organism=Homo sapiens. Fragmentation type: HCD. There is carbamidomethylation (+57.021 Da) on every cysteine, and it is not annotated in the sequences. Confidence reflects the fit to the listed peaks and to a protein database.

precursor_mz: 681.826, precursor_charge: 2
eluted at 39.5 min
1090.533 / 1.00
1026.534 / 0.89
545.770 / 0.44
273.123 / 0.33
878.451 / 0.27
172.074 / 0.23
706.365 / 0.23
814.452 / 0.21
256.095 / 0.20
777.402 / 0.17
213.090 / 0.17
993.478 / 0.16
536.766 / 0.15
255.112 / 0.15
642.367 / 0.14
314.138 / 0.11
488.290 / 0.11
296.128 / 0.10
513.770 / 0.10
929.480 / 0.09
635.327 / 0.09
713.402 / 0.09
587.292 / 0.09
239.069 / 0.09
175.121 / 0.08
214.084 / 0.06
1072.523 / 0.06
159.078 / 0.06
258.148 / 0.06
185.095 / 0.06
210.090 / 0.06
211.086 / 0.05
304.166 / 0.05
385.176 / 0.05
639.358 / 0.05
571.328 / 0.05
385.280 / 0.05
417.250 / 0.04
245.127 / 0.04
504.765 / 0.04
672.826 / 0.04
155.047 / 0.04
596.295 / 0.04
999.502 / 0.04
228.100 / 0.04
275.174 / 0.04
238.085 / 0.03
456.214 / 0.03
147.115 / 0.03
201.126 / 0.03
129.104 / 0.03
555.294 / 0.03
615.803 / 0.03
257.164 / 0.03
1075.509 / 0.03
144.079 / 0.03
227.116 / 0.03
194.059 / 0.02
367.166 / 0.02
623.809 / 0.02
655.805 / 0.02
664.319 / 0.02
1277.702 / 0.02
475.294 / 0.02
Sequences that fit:
#1 NGTPDTAAM(ox)ALER	99%
Modifications: oxidation on M9 | Monoisotopic mass: 1361.6245 Da | Share of listed intensity explained: 87% | Backbone bonds with an ion: 11 of 12 | From protein: Gamma-soluble NSF attachment protein (NAPG, Q99747) | Protein positions: 108-120 | Protein's organism: Homo sapiens | Precursor neutral mass: 1361.637 Da
Labelled peaks: y10 = 1090.533, y10-CH4SO = 1026.534, y10^2 = 545.770, b3 = 273.123, y8 = 878.451, b2 = 172.074, y6 = 706.365, y8-CH4SO = 814.452, b3-NH3 = 256.095, y7 = 777.402, PD internal = 213.090, y9 = 993.478, y10-H2O^2 = 536.766, b3-H2O = 255.112, y6-CH4SO = 642.367, TPD internal = 314.138, y4 = 488.290, TPD-H2O internal = 296.128, y10-CH4SO^2 = 513.770, y9-CH4SO = 929.480, y5 = 635.327, y7-CH4SO = 713.402, y11-H2O^2 = 587.292, y1 = 175.121, y10-H2O = 1072.523, GT internal = 159.078, PD-CO internal = 185.095, y2 = 304.166, PDTA internal = 385.176, y5-CH4SO = 571.328, y3 = 417.250, a3 = 245.127, precursor-H2O^2 = 672.826, b2-NH3 = 155.047, y11^2 = 596.295, PDTAA internal = 456.214, y12-H2O^2 = 615.803, a2 = 144.079